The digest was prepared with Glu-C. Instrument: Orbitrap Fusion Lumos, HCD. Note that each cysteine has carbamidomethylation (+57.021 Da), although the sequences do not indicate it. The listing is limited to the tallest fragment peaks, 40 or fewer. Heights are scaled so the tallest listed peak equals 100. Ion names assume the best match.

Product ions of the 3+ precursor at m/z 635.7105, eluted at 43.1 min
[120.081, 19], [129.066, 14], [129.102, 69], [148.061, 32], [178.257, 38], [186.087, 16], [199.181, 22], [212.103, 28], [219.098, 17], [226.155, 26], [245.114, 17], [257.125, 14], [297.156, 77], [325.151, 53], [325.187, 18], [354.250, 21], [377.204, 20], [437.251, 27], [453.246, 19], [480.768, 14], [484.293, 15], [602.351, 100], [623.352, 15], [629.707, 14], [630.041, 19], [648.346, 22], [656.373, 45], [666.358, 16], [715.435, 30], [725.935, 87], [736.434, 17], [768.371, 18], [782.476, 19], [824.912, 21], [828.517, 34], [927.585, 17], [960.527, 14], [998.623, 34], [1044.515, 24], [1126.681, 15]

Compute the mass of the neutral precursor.
1904.110 Da, calculated as (m/z − 1.00728) × 3.

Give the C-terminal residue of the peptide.
Glutamate, written E.

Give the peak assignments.
148.061 is y1; 377.204 is y3; 602.351 is y5; 715.435 is y6; 828.517 is y7; 927.585 is y8; 998.623 is y9; 1126.681 is y10; 725.935 is y13++; 782.476 is y14++; 186.087 is b2; 666.358 is b7; 325.151 is b4-NH3; 437.251 is b5-H2O; 648.346 is b7-H2O; 960.527 is b10-H2O; 629.707 is precursor-H2O+++; 630.041 is precursor-NH3+++; 212.103 is PN internal; 226.155 is PK internal; 325.187 is LPN internal; 354.250 is PKK internal; 453.246 is PNIQ internal; 623.352 is PNIQAV internal

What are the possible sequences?
QGGVLPNIQAVLLPKKTE
Chance of being right: 99%